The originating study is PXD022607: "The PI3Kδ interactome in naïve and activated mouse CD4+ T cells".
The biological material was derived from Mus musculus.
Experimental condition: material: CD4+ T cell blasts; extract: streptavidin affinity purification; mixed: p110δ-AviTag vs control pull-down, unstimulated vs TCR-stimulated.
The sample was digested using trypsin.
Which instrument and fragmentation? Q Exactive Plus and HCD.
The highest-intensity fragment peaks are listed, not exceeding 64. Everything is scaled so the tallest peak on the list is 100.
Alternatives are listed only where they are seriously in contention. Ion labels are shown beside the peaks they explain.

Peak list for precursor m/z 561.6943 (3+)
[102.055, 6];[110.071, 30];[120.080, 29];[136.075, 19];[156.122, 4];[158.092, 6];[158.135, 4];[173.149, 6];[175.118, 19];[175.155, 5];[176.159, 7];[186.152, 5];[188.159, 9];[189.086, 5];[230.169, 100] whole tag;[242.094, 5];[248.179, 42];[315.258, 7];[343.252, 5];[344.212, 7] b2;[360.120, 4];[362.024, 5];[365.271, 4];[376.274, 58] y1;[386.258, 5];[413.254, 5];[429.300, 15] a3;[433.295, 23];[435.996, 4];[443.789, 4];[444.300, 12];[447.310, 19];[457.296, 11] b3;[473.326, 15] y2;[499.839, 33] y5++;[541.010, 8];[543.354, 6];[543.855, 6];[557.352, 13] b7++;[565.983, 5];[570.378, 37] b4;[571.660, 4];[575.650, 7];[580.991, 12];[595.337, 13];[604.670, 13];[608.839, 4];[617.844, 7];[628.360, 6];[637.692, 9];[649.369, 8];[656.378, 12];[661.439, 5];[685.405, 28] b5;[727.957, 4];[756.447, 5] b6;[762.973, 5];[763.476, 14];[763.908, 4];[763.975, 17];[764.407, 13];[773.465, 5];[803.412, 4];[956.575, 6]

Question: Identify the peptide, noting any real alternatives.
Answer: [TMT6plex]-GGILDAK[TMT6plex]PPK[TMT6plex] 99%

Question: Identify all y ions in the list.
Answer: y1, y2 and y5.

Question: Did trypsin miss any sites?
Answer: No missed sites.

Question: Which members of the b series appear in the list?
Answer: b2, b3, b4, b5, b6 and b7.

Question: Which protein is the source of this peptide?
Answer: HMG box transcription factor BBX (Bbx, Q8VBW5), residues 517 to 526.